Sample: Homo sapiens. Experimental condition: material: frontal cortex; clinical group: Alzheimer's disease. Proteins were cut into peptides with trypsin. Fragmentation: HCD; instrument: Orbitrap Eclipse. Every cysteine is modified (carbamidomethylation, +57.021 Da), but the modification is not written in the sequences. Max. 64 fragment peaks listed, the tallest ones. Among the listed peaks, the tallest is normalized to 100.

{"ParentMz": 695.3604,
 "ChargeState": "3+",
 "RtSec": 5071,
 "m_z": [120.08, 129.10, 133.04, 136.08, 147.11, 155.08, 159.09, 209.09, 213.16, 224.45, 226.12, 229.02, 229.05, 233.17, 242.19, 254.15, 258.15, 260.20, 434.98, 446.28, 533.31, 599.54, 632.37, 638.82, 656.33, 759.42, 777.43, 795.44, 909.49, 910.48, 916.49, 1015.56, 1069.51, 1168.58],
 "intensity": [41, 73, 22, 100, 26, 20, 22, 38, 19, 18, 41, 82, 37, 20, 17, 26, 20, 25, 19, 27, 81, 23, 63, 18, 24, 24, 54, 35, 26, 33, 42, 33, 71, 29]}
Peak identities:
mz,ion
147.11,y1 +K
260.20,y2 +I
446.28,y3 +W
533.31,y4 +S
632.37,y5 +V
795.44,y6 +Y
909.49,y7 +N
1069.51,y8 +C
1168.58,y9 +V
916.49,b8
1015.56,b9 +V
129.10,y1-H2O
777.43,y6-H2O
226.12,b2-NH3
155.08,PG internal
254.15,PGV internal
258.15,TK[Formyl] internal
133.04,immonium C(cam)
136.08,immonium Y
159.09,immonium W
Possible identities:
#1 NKPGVYTK[Formyl]VCNYVSWIK [85%]
#2 other [15%]
Modified residues: formylation on K8 | Cleavages seen: 9 of 16 | Protein: Serine protease 1 (PRSS1, P00760) | Position in protein: 224-240 | Taxon: Bos taurus | Neutral mass: 2083.059 Da